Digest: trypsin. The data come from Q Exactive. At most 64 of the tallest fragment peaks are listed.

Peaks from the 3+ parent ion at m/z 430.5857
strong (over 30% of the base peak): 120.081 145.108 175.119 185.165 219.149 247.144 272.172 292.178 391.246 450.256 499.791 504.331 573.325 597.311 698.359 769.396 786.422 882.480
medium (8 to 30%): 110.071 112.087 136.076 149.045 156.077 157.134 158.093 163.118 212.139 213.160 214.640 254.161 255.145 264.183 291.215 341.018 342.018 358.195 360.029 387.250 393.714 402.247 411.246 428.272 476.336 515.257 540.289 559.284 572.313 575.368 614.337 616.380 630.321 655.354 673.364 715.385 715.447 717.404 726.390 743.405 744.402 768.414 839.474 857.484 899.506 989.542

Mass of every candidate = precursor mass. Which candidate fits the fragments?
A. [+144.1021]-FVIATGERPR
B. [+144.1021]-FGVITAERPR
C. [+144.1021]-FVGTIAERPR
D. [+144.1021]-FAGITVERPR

Candidate A: [+144.1021]-FVIATGERPR. Looking at matched b and y ions, we get 16 for A, 6 for B, 9 for C and 6 for D.

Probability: 99%
Annotated peaks:
mz,ion
175.119,y1
272.172,y2
428.272,y3
214.640,y3++
614.337,y5
715.385,y6
358.195,y6++
786.422,y7
393.714,y7++
899.506,y8
450.256,y8++
499.791,y9++
292.178,b1
391.246,b2
504.331,b3
575.368,b4
158.093,y1-NH3
254.161,y2-H2O
255.145,y2-NH3
411.246,y3-NH3
540.289,y4-NH3
597.311,y5-NH3
698.359,y6-NH3
768.414,y7-H2O
769.396,y7-NH3
882.480,y8-NH3
264.183,a1
476.336,a3
185.165,internal-VI-CO
213.160,internal-VI
112.087,immonium R-NH3
120.081,immonium F
145.108,tag ion